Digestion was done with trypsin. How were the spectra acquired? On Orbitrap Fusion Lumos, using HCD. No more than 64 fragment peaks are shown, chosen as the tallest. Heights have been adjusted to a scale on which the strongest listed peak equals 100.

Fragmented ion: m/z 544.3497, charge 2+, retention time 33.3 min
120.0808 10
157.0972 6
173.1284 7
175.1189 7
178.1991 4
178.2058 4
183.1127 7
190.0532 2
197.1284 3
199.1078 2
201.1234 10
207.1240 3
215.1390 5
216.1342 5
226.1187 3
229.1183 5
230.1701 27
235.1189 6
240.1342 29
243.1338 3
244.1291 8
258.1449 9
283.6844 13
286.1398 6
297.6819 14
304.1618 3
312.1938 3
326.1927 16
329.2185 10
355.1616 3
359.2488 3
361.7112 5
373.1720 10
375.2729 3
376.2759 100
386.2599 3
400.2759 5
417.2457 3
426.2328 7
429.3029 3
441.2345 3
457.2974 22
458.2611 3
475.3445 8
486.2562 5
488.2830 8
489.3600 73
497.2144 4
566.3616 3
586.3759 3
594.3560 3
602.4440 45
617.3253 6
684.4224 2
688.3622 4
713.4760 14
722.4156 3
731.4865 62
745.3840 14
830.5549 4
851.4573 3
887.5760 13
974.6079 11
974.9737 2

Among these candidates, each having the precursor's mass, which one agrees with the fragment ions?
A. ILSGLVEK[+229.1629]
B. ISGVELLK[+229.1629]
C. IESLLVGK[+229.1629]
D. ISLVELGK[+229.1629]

Which one? B, ISGVELLK[+229.1629]. The counts of b and y ions that match are 2 for A, 10 for B, 3 for C and 4 for D.

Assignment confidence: 99%
Ions assigned: 157.0972 internal GV, 173.1284 a2, 183.1127 b2-H2O, 201.1234 b2, 215.1390 internal EL-CO, 226.1187 internal SGV-H2O, 229.1183 internal VE, 230.1701 whole tag, 240.1342 b3-H2O, 243.1338 internal EL, 244.1291 internal SGV, 258.1449 b3, 286.1398 internal GVE, 359.2488 y1-NH3, 373.1720 internal SGVE, 376.2759 y1, 458.2611 a5, 486.2562 b5, 489.3600 y2, 602.4440 y3, 713.4760 y4-H2O, 731.4865 y4, 830.5549 y5, 887.5760 y6, 974.6079 y7